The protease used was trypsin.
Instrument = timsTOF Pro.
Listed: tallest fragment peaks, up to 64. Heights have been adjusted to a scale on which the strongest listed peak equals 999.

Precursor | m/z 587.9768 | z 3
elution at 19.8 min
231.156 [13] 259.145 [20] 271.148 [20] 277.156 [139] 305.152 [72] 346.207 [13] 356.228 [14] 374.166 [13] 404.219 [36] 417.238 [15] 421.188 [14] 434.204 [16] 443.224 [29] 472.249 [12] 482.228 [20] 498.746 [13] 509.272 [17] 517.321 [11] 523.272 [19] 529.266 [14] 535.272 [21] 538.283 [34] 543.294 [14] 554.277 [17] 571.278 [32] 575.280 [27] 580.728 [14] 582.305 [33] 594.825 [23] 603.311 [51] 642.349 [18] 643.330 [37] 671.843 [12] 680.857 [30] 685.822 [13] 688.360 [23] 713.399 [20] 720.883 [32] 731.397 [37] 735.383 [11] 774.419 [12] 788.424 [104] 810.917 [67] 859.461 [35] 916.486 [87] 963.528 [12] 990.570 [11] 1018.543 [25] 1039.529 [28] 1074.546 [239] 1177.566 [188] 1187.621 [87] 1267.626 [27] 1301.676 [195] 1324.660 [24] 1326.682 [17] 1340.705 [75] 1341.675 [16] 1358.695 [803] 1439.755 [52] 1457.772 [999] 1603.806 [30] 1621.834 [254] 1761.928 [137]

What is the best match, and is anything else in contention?
[Acetyl]-VYVGNLGTGAGKGELER
Posterior probability: 85%
Alternatives: another sequence or form (prob. 15%)

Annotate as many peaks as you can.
{"277.156": "a2", "305.152": "b2", "404.219": "b3", "417.238": "y3", "434.204": "int(YVGN)", "443.224": "b4-H2O", "509.272": "y10^2", "529.266": "y4-NH3", "575.280": "b5", "582.305": "parent-NH3^3", "603.311": "y5", "642.349": "y13-H2O^2", "688.360": "b6", "713.399": "y6-H2O", "720.883": "b15-H2O^2", "731.397": "y6", "788.424": "y7", "810.917": "y16^2", "859.461": "y8", "916.486": "y9", "1074.546": "y11", "1187.621": "y12", "1301.676": "y13", "1340.705": "y14-H2O", "1341.675": "y14-NH3", "1358.695": "y14", "1439.755": "y15-H2O", "1457.772": "y15", "1603.806": "y16-NH3"}